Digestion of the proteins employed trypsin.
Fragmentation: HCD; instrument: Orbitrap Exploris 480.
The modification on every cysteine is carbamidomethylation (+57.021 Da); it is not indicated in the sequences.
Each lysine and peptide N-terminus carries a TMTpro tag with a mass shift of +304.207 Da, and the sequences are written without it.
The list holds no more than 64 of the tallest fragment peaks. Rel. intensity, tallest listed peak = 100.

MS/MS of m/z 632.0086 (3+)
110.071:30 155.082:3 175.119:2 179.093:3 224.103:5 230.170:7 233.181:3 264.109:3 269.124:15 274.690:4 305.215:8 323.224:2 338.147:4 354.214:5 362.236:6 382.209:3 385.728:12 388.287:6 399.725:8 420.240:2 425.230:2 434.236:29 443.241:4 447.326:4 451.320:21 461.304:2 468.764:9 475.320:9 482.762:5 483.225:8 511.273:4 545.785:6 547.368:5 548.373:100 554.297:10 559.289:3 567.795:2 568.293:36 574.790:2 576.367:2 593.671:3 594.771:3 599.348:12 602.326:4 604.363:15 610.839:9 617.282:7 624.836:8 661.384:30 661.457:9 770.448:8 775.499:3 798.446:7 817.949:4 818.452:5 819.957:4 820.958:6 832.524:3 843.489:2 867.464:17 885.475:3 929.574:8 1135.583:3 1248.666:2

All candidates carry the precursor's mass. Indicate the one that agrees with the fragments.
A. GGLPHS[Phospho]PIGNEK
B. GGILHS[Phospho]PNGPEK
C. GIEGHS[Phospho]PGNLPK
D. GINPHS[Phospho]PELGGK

Option C, GIEGHS[Phospho]PGNLPK. Tally of matched b and y ions: 2 for A, 2 for B, 15 for C and 3 for D.

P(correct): 99%
Interpreted peaks: imm H 110.071; int. PG 155.082; int. PGN 269.124; y2++ 274.690; whole tag 305.215; b1 362.236; int. PGNL 382.209; b5++ 399.725; b6-H3PO4++ 434.236; a2 447.326; y1 451.320; b2 475.320; b7-H3PO4++ 482.762; b6++ 483.225; b8-H3PO4++ 511.273; y2 548.373; b9-H3PO4++ 568.293; a3 576.367; parent-H3PO4+++ 599.348; b3 604.363; b9++ 617.282; b10-H3PO4++ 624.836; b4 661.384; y3 661.457; a5 770.448; y4 775.499; b5 798.446; y5 832.524; b6-H3PO4 867.464; y6 929.574; b9-H3PO4 1135.583; b10-H3PO4 1248.666